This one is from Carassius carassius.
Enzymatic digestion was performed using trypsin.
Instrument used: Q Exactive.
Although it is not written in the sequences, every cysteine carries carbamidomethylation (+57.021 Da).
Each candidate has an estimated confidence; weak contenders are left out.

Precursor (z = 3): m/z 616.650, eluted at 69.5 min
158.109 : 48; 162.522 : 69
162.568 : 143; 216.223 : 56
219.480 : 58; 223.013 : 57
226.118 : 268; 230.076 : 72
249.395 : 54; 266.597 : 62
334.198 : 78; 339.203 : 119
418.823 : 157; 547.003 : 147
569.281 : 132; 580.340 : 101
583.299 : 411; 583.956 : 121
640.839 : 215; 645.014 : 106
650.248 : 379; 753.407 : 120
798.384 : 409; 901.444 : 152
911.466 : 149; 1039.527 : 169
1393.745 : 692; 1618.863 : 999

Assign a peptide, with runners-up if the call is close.
DNPQLLQQITQHQER
Probability correct: 99%

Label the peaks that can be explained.
1618.863 y13, 1393.745 y11, 798.384 y6, 226.118 int(PQ), 640.839 y10^2, 1039.527 y8, 911.466 y7, 569.281 y4, 339.203 int(PQL), 580.340 int(PQLLQ), 230.076 b2

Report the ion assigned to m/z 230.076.
The signal at m/z 230.076 corresponds to b2, namely the first 2 residues (DN), charge 1+.

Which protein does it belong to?
UV excision repair protein RAD23 (LOC113039300, A0A6P6IYR6, Carassius auratus), residues 332 to 346; number of other genes with the same peptide: 3.

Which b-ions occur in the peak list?
b2.